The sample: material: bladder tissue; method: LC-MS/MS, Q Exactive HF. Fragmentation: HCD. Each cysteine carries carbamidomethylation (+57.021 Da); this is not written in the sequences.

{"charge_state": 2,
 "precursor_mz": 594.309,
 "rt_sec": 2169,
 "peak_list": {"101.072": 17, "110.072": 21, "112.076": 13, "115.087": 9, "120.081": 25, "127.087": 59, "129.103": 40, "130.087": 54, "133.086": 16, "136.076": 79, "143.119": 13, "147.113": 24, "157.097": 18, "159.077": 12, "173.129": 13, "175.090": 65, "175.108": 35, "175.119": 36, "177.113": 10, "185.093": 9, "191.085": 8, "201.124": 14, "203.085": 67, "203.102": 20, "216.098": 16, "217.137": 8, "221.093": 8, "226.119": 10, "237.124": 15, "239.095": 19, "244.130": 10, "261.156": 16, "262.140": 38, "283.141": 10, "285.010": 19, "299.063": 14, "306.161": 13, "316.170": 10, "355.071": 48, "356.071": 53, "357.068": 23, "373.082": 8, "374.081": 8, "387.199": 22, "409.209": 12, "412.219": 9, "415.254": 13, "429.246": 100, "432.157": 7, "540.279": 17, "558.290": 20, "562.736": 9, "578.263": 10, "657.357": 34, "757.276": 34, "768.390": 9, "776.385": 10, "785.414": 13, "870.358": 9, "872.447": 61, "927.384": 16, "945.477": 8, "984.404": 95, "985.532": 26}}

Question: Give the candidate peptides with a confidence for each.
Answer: AMLSQVEPANK
Reliability: secure, 99%

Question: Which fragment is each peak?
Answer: 101.072 [immonium Q], 129.103 [y1-H2O], 130.087 [y1-NH3], 147.113 [y1], 175.090 [a2], 203.085 [b2], 244.130 [y2-NH3], 261.156 [y2], 283.141 [internal PAN], 316.170 [b3], 412.219 [y4-NH3], 429.246 [y4], 540.279 [y5-H2O], 558.290 [y5], 657.357 [y6], 768.390 [y7-NH3], 785.414 [y7], 872.447 [y8], 985.532 [y9]